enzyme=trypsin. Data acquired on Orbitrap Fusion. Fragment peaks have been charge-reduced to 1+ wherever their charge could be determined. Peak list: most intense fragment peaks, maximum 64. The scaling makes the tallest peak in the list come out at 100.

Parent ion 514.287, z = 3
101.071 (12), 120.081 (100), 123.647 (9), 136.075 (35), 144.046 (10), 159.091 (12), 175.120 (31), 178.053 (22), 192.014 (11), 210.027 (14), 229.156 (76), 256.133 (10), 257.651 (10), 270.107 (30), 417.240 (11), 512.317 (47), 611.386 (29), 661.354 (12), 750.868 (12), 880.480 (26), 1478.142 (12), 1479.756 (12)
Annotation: 175.120 is y(1) | 417.240 is y(3) | 257.651 is y(4)++ | 661.354 is y(5) | 512.317 is b(4) | 611.386 is b(5) | 880.480 is b(8) | 270.107 is int. PGD | 120.081 is imm. F
Proposed peptide: IRLEVPGDFPLER
Confidence: confident
Elemental formula: C70H113N19O20; Theoretical neutral mass: 1539.8409 Da; Matched intensity: 54%; Bonds covered: 6 of 12; Precursor neutral mass: 1539.839 Da